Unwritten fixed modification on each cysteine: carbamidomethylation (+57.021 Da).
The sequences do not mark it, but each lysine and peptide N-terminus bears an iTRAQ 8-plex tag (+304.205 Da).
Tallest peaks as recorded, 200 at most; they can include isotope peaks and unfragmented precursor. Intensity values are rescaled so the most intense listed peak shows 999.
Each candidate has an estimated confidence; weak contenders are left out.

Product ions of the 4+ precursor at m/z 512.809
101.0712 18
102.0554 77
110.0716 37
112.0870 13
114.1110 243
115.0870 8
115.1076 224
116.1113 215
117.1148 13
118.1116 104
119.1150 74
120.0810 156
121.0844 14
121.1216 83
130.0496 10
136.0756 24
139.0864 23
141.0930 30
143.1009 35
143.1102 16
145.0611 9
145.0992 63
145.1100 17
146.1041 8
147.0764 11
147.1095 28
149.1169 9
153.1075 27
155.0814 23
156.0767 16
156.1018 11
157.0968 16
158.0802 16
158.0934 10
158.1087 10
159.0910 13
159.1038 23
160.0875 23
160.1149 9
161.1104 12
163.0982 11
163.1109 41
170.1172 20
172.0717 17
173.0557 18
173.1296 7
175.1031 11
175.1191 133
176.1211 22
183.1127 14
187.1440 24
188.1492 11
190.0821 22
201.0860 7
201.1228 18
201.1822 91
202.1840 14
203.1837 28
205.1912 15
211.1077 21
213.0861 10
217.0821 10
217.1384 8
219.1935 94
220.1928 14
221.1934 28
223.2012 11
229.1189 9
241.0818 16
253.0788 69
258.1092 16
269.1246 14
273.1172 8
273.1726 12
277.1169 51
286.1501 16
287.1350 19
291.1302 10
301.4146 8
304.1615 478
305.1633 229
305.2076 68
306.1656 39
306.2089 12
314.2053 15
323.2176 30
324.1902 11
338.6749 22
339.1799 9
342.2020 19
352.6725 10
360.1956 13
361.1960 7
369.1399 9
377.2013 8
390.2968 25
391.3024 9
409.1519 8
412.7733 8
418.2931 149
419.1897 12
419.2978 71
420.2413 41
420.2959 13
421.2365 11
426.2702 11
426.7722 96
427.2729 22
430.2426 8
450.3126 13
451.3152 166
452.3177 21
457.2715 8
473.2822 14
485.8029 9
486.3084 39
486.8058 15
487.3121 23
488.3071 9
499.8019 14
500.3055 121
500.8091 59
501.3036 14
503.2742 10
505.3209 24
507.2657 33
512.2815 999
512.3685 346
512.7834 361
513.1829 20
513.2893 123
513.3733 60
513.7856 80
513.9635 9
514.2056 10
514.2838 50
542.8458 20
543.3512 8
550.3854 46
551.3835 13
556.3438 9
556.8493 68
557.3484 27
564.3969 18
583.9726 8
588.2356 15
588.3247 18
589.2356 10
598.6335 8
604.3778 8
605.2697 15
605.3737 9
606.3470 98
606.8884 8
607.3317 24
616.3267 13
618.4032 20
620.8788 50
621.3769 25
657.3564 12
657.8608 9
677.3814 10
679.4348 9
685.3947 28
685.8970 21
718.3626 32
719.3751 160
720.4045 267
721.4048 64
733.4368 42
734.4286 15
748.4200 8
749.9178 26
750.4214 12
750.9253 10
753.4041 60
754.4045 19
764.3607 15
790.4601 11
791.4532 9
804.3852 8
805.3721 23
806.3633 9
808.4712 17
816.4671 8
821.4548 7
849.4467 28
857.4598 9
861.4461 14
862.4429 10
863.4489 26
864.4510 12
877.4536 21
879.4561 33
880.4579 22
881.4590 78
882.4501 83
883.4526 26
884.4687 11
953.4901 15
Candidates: {"DKFLQEEVK": "99%"}
Modified residues: only the fixed ones
Chemical formula: C72[13C]21H154N21[15N]3O26
Calculated monoisotopic mass: 2047.2082 Da
Explained intensity: 22%
From protein: Putative la protein-like (C7M84_008248, A0A3R7R0A4)
Neutral mass: 2047.207 Da
Order not shown by the fragments: none
Annotation: Imm-Q 101.0712; Imm-E 102.0554; tag reporter 114.1110; tag reporter 115.1076; tag reporter 116.1113; tag reporter 117.1148; tag reporter 118.1116; tag reporter 119.1150; tag reporter 121.1216; b1 420.2413; b2++ 426.7722; b2++ iso1 427.2729; y1 451.3152; y1 iso1 452.3177; b3++ 500.3055; b3++ iso1 500.8091; y2 550.3854; y2 iso1 551.3835; b4++ 556.8493; b4++ iso1 557.3484; b5++ 620.8788; b5++ iso1 621.3769; y3 679.4348; b6++ 685.3947; b6++ iso1 685.8970; b7++ 749.9178; b7++ iso1 750.4214; b7++ iso2 750.9253; y4-H2O 790.4601; y4-NH3 791.4532; y4 808.4712

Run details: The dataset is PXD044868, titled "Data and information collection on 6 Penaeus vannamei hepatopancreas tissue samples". The material is from Penaeus vannamei. Sample details: material: hepatopancreas; treatment: white spot syndrome virus infection; time: 12 h post infection. Peptides were produced with trypsin as the protease. Instrument of acquisition: Q Exactive HF.